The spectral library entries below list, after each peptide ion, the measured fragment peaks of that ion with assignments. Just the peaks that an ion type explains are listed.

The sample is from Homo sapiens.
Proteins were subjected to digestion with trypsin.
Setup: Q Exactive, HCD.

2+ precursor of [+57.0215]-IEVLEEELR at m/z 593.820
pico 102.06 intens. 31 imm(E)
pico 143.12 intens. 999 a1
pico 158.09 intens. 12 y1-NH3
pico 175.12 intens. 74 y1
pico 185.16 intens. 41 internal VL-CO
pico 213.16 intens. 35 internal VL
pico 215.14 intens. 11 internal LE-CO
pico 243.13 intens. 13 internal LE
pico 272.16 intens. 270 a2
pico 288.20 intens. 77 y2
pico 300.16 intens. 286 b2
pico 399.22 intens. 93 b3
pico 417.25 intens. 29 y3
pico 546.29 intens. 69 y4
pico 657.32 intens. 11 y5-H2O
pico 675.33 intens. 106 y5
pico 788.41 intens. 222 y6
pico 887.48 intens. 361 y7
pico 998.51 intens. 29 y8-H2O
pico 1016.53 intens. 163 y8
Est. probability: 0.85